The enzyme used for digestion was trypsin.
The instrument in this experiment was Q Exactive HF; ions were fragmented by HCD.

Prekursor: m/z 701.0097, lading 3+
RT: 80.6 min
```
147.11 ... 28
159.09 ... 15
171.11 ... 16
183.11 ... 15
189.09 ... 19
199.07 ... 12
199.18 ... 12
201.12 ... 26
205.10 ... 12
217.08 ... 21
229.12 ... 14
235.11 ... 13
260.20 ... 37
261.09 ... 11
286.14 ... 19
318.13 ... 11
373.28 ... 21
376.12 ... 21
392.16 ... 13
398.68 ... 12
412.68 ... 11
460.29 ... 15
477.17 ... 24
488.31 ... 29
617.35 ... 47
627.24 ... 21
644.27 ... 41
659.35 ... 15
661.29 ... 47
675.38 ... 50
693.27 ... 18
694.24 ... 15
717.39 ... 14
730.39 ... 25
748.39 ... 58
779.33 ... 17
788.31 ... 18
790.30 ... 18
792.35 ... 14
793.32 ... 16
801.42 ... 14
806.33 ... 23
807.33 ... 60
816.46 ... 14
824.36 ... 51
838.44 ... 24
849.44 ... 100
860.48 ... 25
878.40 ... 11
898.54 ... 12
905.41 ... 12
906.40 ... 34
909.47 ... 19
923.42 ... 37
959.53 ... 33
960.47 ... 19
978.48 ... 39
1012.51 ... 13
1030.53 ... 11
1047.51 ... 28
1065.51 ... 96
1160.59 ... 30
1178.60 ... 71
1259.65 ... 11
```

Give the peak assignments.
849.44 [y7], 1065.51 [y9], 1178.60 [y10], 807.33 [b7-NH3], 748.39 [y6], 824.36 [b7], 617.35 [y5], 661.29 [b6], 644.27 [b6-NH3], 978.48 [y8], 260.20 [y2], 923.42 [b8], 906.40 [b8-NH3], 1160.59 [y10-H2O], 488.31 [y4], 147.11 [y1], 1047.51 [y9-H2O], 201.12 [int(LS)], 730.39 [y6-H2O], 477.17 [int(TMED)], 217.08 [int(SE)], 373.28 [y3], 376.12 [int(MED)], 960.47 [y8-H2O], 189.09 [int(SE-CO)], 286.14 [b3], 171.11 [b2], 183.11 [int(LS-H2O)], 229.12 [int(DI)], 392.16 [int(NNY)], 905.41 [b8-H2O], 199.07 [int(SE-H2O)], 318.13 [int(SET)], 261.09 [int(ME)], 1259.65 [y11-H2O]

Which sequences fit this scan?
* IGDFNNYVLSETMEDILK: 0.99
Further peaks fit a co-eluting peptide: KVSFADLVVLAGTAAVENAAR/3 at m/z 701.39, with 659.35 [y6], 801.42 [y8], 860.48 [b8], 1030.53 [y11]